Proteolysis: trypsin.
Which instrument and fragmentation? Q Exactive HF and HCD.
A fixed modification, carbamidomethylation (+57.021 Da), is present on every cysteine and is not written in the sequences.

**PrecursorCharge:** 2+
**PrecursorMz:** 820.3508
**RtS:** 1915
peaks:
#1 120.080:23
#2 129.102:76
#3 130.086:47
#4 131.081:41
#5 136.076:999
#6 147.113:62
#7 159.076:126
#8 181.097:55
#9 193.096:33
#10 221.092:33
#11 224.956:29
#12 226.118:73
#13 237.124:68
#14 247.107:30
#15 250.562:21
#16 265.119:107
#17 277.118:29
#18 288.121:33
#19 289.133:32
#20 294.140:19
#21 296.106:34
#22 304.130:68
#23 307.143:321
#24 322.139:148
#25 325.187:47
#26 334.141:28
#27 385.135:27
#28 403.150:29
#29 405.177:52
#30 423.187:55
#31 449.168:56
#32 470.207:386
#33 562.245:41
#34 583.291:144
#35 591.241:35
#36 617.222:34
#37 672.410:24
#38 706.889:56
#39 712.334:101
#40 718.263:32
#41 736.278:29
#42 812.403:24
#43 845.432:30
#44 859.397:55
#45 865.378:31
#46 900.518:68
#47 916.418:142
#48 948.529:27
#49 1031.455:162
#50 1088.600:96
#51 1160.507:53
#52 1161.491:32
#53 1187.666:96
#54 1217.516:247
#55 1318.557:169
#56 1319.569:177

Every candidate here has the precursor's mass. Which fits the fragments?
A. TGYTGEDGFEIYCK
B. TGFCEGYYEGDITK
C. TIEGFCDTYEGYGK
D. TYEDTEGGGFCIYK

Answer: A

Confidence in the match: 0.99
Ions assigned: imm Y (136.076), y3 (470.207), y2 (307.143), y10 (1217.516), y11 13C (1319.569), y11 (1318.557), y8 (1031.455), b3 (322.139), y4 (583.291), y7 (916.418), b2 (159.076), internal YT (265.119), y5 (712.334), y1-H2O (129.102), internal YT-CO (237.124), b3-H2O (304.130), y1 (147.113), internal EDGF (449.168), y6 (859.397), b4 (423.187), b4-H2O (405.177), y1-NH3 (130.086), a2 (131.081), b6-H2O (591.241), internal TGE (288.121), internal GY-CO (193.096), internal GY (221.092), y2-H2O (289.133), internal YT-H2O (247.107), internal FE (277.118), internal GFE (334.141), imm F (120.080)